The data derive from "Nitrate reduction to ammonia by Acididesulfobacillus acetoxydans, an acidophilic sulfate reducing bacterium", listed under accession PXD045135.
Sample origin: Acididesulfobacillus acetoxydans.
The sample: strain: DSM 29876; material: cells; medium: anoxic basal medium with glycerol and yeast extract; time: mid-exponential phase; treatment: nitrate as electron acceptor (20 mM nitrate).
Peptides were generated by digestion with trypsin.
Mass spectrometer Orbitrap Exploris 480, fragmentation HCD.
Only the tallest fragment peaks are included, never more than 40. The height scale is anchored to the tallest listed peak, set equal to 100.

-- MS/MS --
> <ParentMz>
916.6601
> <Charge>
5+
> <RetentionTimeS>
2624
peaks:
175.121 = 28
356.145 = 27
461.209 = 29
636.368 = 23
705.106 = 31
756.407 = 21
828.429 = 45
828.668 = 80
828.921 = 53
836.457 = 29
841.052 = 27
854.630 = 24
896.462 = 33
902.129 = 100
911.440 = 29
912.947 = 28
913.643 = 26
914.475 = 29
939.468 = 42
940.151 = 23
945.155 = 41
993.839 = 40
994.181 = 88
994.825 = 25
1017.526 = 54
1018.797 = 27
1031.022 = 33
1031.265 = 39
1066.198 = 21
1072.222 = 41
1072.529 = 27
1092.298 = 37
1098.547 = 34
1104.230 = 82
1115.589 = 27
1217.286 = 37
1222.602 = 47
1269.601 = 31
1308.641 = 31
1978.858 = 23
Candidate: ISMEPVVASPEEPYAFQPDDLETIRESYDRLGEEIIERR
Probability correct: 0.60
Neutral mass: 4578.264 Da
Ions assigned:
ion	m/z
y1	175.121
internal PEE	356.145
b4	461.209
b7	756.407
b9-H2O	896.462
y22+++	902.129
b9	914.475
y24+++	993.839
y24+++ isotope	994.181
y25+++	1017.526
y27+++	1104.230
y30+++	1222.602
b12	1269.601